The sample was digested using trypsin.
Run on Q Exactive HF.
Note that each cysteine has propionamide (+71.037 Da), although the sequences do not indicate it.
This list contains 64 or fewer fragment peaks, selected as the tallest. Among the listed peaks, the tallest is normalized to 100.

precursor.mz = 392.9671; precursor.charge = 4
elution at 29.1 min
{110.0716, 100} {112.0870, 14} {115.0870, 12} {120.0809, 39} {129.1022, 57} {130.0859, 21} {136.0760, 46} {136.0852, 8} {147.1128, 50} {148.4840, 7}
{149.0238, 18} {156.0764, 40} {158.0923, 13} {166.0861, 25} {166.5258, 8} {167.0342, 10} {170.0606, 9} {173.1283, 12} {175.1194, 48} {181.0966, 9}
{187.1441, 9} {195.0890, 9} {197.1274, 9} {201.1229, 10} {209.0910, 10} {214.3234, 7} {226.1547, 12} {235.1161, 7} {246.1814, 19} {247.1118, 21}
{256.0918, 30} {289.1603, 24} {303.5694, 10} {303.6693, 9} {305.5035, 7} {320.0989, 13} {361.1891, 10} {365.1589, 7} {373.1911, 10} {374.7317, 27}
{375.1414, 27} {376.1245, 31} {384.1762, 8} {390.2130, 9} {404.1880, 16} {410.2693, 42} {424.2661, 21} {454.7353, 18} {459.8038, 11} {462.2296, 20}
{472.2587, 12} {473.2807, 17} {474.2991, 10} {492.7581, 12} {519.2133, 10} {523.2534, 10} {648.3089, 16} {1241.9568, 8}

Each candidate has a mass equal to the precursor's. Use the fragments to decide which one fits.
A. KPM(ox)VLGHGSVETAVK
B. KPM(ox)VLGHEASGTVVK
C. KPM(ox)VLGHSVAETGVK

Answer: B (KPM(ox)VLGHEASGTVVK).

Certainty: confident, 99%
Explained peaks:
mz,ion
147.1128,y1
246.1814,y2
173.1283,y3++
492.7581,y10++
226.1547,b2
373.1911,b3
472.2587,b4
390.2130,b7++
454.7353,b8++
129.1022,y1-H2O
130.0859,y1-NH3
110.0716,imm H